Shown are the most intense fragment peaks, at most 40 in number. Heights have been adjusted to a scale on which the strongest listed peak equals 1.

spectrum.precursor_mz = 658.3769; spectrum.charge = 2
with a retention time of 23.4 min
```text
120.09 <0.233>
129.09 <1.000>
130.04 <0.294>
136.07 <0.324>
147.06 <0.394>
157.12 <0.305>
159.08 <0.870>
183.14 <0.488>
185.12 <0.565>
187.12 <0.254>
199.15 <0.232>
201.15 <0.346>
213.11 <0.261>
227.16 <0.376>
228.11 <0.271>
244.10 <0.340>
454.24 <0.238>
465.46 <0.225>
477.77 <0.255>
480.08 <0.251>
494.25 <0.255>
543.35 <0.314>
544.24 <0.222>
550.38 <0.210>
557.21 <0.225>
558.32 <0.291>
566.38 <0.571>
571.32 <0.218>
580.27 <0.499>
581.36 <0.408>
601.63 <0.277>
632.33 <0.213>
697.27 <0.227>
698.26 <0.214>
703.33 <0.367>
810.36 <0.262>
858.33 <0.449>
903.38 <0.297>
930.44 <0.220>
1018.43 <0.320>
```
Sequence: LALDSIAKDIEK
Estimated probability: 99%
PTMs: none | Elemental formula: C58H102N14O20 | Bond coverage: 6 of 11 | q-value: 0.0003 | Precursor neutral mass: 1314.739 Da
Fragment ions: 147.06 = y1+ +K | 632.33 = y5+ | 703.33 = y6+ +A | 903.38 = y8+ +SI | 1018.43 = y9+ +D | 566.38 = y10++ +L | 185.12 = b2+ +LA | 129.09 = y1-H2O+ | 557.21 = y10-H2O++ | 157.12 = a2+

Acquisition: The study's record names Drosophila melanogaster and Homo sapiens. Experimental condition: strain: S2. Peptides were generated by digestion with trypsin. These spectra were measured on Orbitrap Fusion. Fragment m/z values are accurate only to about 0.5.